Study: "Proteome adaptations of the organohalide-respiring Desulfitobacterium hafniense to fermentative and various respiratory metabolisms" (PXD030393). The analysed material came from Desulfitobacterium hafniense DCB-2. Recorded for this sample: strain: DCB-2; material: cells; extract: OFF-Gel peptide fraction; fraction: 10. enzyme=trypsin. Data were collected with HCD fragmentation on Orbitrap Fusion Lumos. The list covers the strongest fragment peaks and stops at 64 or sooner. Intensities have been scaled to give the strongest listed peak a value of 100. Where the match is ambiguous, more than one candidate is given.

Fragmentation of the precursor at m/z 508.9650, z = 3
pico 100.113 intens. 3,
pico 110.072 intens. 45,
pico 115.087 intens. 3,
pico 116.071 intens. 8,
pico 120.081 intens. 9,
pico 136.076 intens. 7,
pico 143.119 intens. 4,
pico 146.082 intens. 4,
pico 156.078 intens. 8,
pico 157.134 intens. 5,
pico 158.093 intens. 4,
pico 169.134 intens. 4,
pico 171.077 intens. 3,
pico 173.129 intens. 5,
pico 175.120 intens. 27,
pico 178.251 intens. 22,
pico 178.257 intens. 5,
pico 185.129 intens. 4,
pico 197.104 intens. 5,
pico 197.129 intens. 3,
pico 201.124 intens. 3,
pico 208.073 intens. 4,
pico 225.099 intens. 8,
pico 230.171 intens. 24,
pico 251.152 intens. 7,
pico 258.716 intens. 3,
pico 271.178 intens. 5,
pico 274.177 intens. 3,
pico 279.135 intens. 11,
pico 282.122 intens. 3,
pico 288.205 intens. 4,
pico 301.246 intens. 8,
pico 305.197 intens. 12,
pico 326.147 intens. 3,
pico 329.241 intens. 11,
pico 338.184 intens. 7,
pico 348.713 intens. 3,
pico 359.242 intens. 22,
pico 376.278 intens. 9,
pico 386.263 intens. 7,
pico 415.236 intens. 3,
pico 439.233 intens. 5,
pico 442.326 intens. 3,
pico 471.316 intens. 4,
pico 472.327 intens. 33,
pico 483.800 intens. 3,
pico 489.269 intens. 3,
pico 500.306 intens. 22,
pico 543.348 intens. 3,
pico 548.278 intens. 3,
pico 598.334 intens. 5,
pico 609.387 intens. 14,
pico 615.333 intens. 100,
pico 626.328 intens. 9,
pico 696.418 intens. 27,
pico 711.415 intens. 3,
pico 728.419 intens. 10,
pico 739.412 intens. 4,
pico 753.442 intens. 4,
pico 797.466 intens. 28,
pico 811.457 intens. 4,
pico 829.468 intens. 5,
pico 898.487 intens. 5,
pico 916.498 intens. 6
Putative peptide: [TMT6plex]-VGNDITSHLAIR
Reliability: 99%
Molecular formula: C63[13C]4H114N19[15N]O20 | Theoretical neutral mass: 1523.8623 Da | Precursor error: +7.1 ppm | Protein match: Extracellular solute-binding protein family 5 (Dhaf_0035, B8FXZ9) | Protein's organism: Desulfitobacterium hafniense
Identified fragments: y1 (175.12); y2 (288.21); y3 (359.24); y4 (472.33); y5 (609.39); y5++ (305.20); y6 (696.42); y6++ (348.71); y7 (797.47); b1 (329.24); b2 (386.26); b3 (500.31); b4 (615.33); b5 (728.42); b6 (829.47); b7 (916.50); y1-NH3 (158.09); y2-NH3 (271.18); b6-H2O (811.46); b7-H2O (898.49); a1 (301.25); internal LA-CO (157.13); internal LA (185.13); internal SH-CO (197.10); internal SH (225.10); internal HL (251.15); internal TSH (326.15); internal SHL (338.18); internal ITSH (439.23); imm. H (110.07); tag ion (230.17)